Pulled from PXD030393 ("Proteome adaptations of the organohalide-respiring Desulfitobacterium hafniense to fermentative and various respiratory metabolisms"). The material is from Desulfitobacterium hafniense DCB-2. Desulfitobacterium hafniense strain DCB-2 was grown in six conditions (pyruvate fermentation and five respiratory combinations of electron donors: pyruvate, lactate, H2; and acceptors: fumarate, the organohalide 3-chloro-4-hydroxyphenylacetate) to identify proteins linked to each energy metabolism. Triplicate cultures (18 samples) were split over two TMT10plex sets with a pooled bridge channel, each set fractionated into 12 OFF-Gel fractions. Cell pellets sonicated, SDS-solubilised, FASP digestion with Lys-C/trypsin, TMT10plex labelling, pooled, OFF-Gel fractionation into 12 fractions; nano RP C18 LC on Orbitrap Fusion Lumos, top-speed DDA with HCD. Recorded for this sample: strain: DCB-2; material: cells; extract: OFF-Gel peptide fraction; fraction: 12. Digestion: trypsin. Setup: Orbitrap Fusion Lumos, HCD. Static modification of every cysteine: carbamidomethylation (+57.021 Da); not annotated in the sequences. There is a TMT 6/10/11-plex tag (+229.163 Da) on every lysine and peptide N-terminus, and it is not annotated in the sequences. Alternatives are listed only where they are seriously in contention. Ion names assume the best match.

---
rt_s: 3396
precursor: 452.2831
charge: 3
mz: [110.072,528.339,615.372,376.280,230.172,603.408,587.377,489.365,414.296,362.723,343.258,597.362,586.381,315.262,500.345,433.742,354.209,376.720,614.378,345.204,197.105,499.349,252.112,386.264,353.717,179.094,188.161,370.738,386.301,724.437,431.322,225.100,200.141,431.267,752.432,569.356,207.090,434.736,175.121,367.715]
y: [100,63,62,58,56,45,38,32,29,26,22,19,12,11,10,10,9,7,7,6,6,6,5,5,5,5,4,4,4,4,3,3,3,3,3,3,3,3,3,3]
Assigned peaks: 110.072 imm H, 197.105 internal SH-28, 207.090 internal SH-18, 225.100 internal SH, 230.172 intact tag, 252.112 internal HN, 315.262 a(1), 343.258 b(1), 367.715 b(5)-18^2, 370.738 y(4)^2, 376.280 y(1), 376.720 b(5)^2, 386.301 a(2), 414.296 b(2), 433.742 b(6)^2, 489.365 y(2), 500.345 a(3), 528.339 b(3), 586.381 y(3)-17, 587.377 a(4), 597.362 b(4)-18, 603.408 y(3), 615.372 b(4), 724.437 a(5), 752.432 b(5)
Candidate peptides:
#1 LANSHNIK (high, 99%)
Modifications: only the fixed ones
Formula: C54[13C]8H105N15[15N]2O16
Intensity explained: 87%
Backbone bonds with an ion: 7 of 7
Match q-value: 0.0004
Protein: D-lactate dehydrogenase (cytochrome) (Dhaf_0707, B8FVY5)
Taxon: Desulfitobacterium hafniense
Observed mass: 1353.827 Da